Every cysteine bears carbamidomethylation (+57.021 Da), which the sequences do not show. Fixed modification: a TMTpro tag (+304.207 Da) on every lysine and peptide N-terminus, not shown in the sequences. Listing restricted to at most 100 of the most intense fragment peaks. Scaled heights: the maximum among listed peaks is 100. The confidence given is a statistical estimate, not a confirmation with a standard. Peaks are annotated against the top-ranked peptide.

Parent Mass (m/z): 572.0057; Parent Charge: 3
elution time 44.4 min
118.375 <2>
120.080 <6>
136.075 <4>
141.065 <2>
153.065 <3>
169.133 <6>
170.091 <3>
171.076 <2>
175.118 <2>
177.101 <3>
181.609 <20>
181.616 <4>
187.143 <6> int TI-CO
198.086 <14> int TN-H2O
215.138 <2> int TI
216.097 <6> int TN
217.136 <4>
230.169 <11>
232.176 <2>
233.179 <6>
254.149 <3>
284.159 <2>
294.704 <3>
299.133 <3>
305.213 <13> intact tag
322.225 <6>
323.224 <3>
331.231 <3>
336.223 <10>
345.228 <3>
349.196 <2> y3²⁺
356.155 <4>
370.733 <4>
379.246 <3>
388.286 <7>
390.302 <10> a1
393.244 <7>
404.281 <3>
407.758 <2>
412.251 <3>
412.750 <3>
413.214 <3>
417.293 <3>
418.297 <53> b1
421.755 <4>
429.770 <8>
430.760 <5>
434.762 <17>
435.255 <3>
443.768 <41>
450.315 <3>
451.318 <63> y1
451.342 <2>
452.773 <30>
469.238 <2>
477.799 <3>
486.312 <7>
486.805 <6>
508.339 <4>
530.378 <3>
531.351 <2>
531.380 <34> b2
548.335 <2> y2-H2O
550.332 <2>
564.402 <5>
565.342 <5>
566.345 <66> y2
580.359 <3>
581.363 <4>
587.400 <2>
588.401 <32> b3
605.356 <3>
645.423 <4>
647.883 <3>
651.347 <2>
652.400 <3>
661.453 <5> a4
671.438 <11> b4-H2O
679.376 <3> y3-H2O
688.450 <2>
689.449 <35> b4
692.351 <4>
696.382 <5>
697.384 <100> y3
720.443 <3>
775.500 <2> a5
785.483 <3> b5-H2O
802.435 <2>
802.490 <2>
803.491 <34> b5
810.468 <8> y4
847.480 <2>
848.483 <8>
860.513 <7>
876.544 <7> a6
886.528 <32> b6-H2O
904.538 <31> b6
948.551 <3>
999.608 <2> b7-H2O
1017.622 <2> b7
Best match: ILGTNTIMDK
Confidence: 99%
PTMs: only the fixed ones | Formula: C63[13C]14H134N14[15N]4O22S | Calculated mass: 1712.9992 Da | Error: -2.3 ppm | Cleavages seen: 9 of 9 | From protein: Heterogeneous nuclear ribonucleoprotein U (HNRNPU, Q00839) | Order not fixed by the main ion series: none

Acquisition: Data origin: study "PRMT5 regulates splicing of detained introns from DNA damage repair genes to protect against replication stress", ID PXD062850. Organism of origin: Homo sapiens. Sample conditions: material: Merkel cell carcinoma cells. Enzyme used for proteolysis: trypsin. Mass spectrometer Orbitrap Eclipse, fragmentation HCD.